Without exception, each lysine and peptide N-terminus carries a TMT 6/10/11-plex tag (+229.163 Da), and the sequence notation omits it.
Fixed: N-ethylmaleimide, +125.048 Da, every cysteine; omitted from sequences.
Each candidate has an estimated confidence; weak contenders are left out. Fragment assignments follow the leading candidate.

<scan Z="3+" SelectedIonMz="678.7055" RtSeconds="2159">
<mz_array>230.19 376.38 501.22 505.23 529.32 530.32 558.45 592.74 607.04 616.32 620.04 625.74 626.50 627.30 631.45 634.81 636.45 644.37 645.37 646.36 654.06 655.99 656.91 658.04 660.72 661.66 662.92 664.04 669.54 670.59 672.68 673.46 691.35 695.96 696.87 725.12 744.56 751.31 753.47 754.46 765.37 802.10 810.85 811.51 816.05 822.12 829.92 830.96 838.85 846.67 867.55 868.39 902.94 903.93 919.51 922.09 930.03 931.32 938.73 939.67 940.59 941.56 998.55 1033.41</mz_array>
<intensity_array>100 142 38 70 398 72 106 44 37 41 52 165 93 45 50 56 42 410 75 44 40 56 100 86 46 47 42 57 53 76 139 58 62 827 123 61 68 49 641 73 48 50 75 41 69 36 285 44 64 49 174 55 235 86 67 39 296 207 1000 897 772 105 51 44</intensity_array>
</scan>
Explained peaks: 376.38 -> y1, 505.23 -> y2, 529.32 -> b3, 530.32 -> b3+i, 558.45 -> b6²⁺, 644.37 -> b4, 645.37 -> b4+i, 691.35 -> y3, 695.96 -> y6²⁺, 753.47 -> y7²⁺, 765.37 -> b8²⁺, 829.92 -> b9²⁺, 867.55 -> y9²⁺, 919.51 -> y4, 1033.41 -> y5
Candidate peptides:
  ALDDKNCWEK	very high
Elemental formula: C82[13C]12H147N18[15N]3O26S
Calculated mass: 2033.0860 Da
Precursor mass error: +4.2 ppm
Bond coverage: 8 of 9
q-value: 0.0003
From protein: Coatomer subunit alpha (Copa, Q8CIE6)
Location: 667-676
Taxon: Mus musculus

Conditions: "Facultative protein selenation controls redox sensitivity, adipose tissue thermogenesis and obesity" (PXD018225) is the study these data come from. Species: Mus musculus. Proteolysis: trypsin. Peptides were fragmented with CID and the spectra were recorded on LTQ Orbitrap Velos. Expect fragment mass errors of up to 0.5 m/z.